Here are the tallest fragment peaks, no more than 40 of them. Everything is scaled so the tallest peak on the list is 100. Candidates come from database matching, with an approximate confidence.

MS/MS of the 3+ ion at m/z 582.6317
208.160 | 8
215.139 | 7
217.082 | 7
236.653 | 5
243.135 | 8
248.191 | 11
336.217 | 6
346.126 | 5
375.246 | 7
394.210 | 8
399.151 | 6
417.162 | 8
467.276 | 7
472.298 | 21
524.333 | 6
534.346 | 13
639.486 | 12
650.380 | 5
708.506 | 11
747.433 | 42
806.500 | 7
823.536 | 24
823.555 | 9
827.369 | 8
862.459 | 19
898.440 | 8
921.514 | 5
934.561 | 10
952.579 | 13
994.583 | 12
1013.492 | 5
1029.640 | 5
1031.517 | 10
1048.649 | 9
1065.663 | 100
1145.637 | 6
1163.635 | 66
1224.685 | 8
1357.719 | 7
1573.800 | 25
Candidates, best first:
  TATDEAYK[Label:2H(4)]DPSNLQGK[Label:2H(4)] (confidence 99%)
Modified residues: a SILAC label on K8 and a SILAC label on K16
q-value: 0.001
Source protein: Spectrin alpha chain, non-erythrocytic 1 (SPTAN1, Q13813)
Protein positions: 595-610
Taxon: Homo sapiens
Order not fixed by the main ion series: T1-A2, T3-D4, E5-Y7, S11-L13, G15-K16
Peak labels: 208.160 y2, 336.217 y3, 650.380 y6, 747.433 y7, 862.459 y8, 994.583 y9, 1357.719 y12, 1573.800 y14, 346.126 internal TDE, 417.162 internal ATDE

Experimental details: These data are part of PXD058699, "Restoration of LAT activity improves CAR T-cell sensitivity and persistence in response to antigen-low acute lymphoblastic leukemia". Species of origin: Homo sapiens. Digest: trypsin. These spectra were measured on Q Exactive HF-X. Fragment m/z values are singly charged equivalents where a charge could be assigned, and as recorded otherwise.